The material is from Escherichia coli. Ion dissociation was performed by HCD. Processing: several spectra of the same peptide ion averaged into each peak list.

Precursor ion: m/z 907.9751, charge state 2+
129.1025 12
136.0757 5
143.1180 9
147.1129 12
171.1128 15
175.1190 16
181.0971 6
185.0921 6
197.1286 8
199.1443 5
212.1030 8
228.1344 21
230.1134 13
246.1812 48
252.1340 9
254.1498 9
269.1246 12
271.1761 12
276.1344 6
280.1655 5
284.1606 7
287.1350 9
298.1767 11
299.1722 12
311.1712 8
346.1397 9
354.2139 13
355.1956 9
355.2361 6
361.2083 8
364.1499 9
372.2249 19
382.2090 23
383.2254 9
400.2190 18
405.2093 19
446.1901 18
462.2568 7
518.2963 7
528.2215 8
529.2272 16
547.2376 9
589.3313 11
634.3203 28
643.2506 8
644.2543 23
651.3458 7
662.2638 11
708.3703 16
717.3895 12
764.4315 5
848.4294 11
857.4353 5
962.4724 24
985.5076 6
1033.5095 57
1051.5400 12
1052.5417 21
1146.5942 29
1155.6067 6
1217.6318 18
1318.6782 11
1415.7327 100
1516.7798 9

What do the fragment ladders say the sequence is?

Precursor neutral mass is 1813.936 Da (m/z 907.9751, charge state 2+).

y series, reading in from the C-terminus, initial value water plus a proton (19.018):
y1 175.1190: +156.1012 = R
y3 405.2093: +230.0903 = a gap that fits E + T, or M + V (order open)
y4 518.2963: +113.0870 = L/I
y5 589.3313: +71.0350 = A
y6 717.3895: +128.0582 = Q
y7 848.4294: +131.0399 = M
y8 962.4724: +114.0430 = N
y9 1033.5095: +71.0371 = A
y10 1146.5942: +113.0847 = L/I
y11 1217.6318: +71.0376 = A
y12 1318.6782: +101.0464 = T
y13 1415.7327: +97.0545 = P
y14 1516.7798: +101.0471 = T
From the final y ion to the whole peptide (MH+): 298.16 = a gap, left open

From the N-terminus, the b series, with one proton (1.007) as its origin:
b2 171.1128: +170.1055 = a gap that fits A + V, or G + L/I (order open)
b3 228.1344: +57.0216 = G
b4 299.1722: +71.0378 = A
b5 400.2190: +101.0468 = T

Combined: [170.1055]GATPTALANMQAL[230.0903]R. These steps give only the mass of each gap. L stands for leucine or isoleucine, which have the same mass.

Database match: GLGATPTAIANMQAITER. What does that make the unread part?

170.1055: GL, 170.106 by calculation
230.0903: TE, 230.090 by calculation
Whole peptide: calculated 1813.936 Da, measured 1813.936.

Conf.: confident
Fragment assignments:
143.1180  a2
171.1128  b2
175.1190  y1
212.1030  internal-GAT-18
228.1344  b3
230.1134  internal-GAT
271.1761  a4
287.1350  y2-17
299.1722  b4
372.2249  a5
382.2090  b5-18
383.2254  internal-PTAI
400.2190  b5
405.2093  y3
518.2963  y4
589.3313  y5
651.3458  b8-18
708.3703  y13^2
717.3895  y6
764.4315  b9-18
848.4294  y7
962.4724  y8
1033.5095  y9
1146.5942  y10
1217.6318  y11
1318.6782  y12
1415.7327  y13
1516.7798  y14